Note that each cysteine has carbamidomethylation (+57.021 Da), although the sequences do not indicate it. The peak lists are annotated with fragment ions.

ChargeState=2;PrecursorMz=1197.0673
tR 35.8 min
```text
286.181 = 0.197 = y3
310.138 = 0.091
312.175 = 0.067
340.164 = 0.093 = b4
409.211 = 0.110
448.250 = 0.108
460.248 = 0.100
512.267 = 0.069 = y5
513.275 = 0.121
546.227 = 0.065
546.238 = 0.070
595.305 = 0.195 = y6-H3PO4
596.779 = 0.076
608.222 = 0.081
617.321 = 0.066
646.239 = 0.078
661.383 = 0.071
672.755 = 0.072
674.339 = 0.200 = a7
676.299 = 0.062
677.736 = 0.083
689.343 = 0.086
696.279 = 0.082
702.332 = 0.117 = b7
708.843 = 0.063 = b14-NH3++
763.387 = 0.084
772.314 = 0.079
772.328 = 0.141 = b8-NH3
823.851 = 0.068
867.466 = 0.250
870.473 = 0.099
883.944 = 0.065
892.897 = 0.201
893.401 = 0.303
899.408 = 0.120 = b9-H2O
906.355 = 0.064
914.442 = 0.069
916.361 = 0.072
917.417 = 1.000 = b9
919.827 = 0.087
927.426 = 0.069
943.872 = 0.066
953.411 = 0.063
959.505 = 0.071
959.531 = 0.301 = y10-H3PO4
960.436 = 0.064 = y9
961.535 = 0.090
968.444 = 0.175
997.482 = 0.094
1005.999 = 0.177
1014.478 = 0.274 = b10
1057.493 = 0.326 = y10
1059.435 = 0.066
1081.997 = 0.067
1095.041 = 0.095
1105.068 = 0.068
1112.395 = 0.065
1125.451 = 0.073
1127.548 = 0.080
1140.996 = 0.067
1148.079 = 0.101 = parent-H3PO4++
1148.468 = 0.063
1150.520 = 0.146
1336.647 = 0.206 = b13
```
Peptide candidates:
1. GGPQPQHSQPPPQPPAVT[Phospho]PEPVA (fairly confident, 90%)
PTMs: phosphorylation on T18
Chemical formula: C103H158N29O35P
Calculated mass: 2392.1213 Da
Mass error: -0.5 ppm
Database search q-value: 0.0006
Protein match: Large proline-rich protein BAG6 (BAG6, P46379)
Protein positions: 193-215
Protein's organism: Homo sapiens
Neutral mass: 2392.120 Da
Residues the ladder does not order: G1-Q4, P5-H7, S8-Q9, P11-Q13, P15-T18, P19-E20, P21-A23

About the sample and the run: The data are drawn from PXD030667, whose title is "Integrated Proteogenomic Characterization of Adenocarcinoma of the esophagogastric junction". Sample: Homo sapiens. Enzyme: trypsin. The data come from autoflex.